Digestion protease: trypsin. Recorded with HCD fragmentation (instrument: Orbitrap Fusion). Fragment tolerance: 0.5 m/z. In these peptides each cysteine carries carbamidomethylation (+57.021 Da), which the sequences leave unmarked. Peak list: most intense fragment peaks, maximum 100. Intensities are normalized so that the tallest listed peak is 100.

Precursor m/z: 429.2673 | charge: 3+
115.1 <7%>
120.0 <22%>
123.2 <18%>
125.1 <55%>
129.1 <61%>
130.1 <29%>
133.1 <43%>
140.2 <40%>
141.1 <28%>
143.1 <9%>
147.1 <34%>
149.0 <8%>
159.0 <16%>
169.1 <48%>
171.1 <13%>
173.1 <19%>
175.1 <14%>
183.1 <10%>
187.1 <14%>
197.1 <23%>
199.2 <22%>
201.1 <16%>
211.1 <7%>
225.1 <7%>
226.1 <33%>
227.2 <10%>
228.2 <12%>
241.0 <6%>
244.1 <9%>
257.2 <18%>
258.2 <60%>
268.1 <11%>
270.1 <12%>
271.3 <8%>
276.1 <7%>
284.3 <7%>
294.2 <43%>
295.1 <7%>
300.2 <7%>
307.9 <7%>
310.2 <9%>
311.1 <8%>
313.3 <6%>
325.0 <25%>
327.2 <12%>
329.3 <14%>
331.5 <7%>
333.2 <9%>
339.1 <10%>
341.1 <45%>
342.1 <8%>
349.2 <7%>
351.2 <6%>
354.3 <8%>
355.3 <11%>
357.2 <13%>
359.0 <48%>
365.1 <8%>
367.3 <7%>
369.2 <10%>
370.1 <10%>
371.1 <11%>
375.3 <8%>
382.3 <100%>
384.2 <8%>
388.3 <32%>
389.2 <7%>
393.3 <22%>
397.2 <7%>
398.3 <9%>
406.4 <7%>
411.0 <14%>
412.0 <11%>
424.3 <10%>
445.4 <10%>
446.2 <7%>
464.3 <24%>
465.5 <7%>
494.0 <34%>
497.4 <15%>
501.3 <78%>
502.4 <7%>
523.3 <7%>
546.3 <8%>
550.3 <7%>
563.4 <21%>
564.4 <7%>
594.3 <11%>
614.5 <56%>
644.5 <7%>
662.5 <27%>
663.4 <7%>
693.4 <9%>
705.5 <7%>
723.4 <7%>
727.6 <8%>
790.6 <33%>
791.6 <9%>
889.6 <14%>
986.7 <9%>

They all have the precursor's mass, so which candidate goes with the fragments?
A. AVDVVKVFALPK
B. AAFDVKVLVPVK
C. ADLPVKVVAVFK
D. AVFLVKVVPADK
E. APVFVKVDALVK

ADLPVKVVAVFK (C).

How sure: 99%
Fragment assignments: F immonium 120.0 | y1-H2O 129.1 | y1 147.1 | a2 159.0 | b2-H2O 169.1 | b2 187.1 | y3^2 197.1 | y2-H2O 276.1 | y2 294.2 | b3 300.2 | a4 369.2 | y3-H2O 375.3 | y3 393.3 | b4 397.2 | y8^2 445.4 | y4 464.3 | y4+i 465.5 | y9^2 494.0 | y10^2 550.3 | y5 563.4 | y5+i 564.4 | y6 662.5 | y6+i 663.4 | b7-H2O 705.5 | b7 723.4 | y7 790.6 | y7+i 791.6 | y8 889.6 | y9 986.7